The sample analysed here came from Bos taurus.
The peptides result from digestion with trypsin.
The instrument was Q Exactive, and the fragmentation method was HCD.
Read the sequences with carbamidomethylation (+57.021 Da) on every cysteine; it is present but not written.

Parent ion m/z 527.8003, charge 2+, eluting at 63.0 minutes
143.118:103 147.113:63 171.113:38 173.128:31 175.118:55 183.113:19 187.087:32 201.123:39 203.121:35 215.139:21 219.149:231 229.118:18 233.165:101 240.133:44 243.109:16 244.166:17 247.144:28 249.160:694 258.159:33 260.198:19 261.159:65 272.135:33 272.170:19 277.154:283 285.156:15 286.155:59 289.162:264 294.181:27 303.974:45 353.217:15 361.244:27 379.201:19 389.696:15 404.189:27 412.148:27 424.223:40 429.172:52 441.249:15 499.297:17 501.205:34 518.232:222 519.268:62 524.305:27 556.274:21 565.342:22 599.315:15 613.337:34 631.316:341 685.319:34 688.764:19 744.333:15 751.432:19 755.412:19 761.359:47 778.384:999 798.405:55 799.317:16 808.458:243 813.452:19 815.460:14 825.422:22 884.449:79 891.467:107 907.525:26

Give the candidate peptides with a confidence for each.
FVGNIYTLK
Reliability: high

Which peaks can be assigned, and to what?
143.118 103 ?
147.113 63 y1
171.113 38 ?
173.128 31 ?
175.118 55 ?
183.113 19 ?
187.087 32 ?
201.123 39 ?
203.121 35 ?
215.139 21 ?
219.149 231 a2
229.118 18 ?
233.165 101 ?
240.133 44 ?
243.109 16 ?
244.166 17 ?
247.144 28 b2
249.160 694 ?
258.159 33 ?
260.198 19 y2
261.159 65 ?
272.135 33 ?
272.170 19 ?
277.154 283 ?
285.156 15 internal GNI
286.155 59 b3-H2O
289.162 264 ?
294.181 27 ?
303.974 45 ?
353.217 15 ?
361.244 27 y3
379.201 19 ?
389.696 15 ?
404.189 27 ?
412.148 27 ?
424.223 40 ?
429.172 52 ?
441.249 15 ?
499.297 17 ?
501.205 34 ?
518.232 222 ?
519.268 62 ?
524.305 27 y4
556.274 21 ?
565.342 22 ?
599.315 15 ?
613.337 34 ?
631.316 341 ?
685.319 34 ?
688.764 19 ?
744.333 15 ?
751.432 19 y6
755.412 19 ?
761.359 47 ?
778.384 999 b7-NH3
798.405 55 ?
799.317 16 ?
808.458 243 y7
813.452 19 ?
815.460 14 ?
825.422 22 ?
884.449 79 ?
891.467 107 b8-NH3
907.525 26 y8
Probably mixed in: YLFLNDNR, 2+, precursor 527.77. Ions: 175.118 -> y1, 277.154 -> b2, 289.162 -> y2, 404.189 -> y3, 424.223 -> b3, 518.232 -> y4, 631.316 -> y5